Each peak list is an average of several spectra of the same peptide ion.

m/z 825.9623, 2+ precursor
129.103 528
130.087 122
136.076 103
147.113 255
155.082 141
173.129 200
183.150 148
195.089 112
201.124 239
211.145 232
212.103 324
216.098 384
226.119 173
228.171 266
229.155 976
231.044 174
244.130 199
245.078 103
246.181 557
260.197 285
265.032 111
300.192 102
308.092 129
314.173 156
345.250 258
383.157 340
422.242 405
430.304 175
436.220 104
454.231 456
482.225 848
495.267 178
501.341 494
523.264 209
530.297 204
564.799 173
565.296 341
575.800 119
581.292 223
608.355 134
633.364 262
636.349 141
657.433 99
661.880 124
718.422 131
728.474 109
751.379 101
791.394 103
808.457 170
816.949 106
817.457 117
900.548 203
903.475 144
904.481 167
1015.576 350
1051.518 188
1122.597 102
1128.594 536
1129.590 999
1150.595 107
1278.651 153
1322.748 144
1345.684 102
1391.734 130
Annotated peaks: y1 at 147.11; y2 at 260.20; y4 at 430.30; y5 at 501.34; y7 at 657.43; y8 at 728.47; y10 at 900.55; y11 at 1015.58; y13++ at 633.36; y14 at 1322.75; y14++ at 661.88; y15++ at 718.42; b2 at 216.10; b5 at 523.26; b6 at 636.35; b7 at 751.38; b11 at 1051.52; b12 at 1150.60; b12++ at 575.80; b14 at 1278.65; b15 at 1391.73; y1-H2O at 129.10; y1-NH3 at 130.09; a5 at 495.27; a6 at 608.36; a12 at 1122.60; p-H2O++ at 816.95; p-NH3++ at 817.46; internal TAA-H2O at 226.12; internal TAA at 244.13
Shortlist:
1. TNIGHLDTAAGVAGLIK (confidence 0.99)
Explained intensity: 38% | Order taken from the database: T1-N2, T8-A9

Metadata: Sample species: Escherichia coli. How were the ions fragmented? By HCD.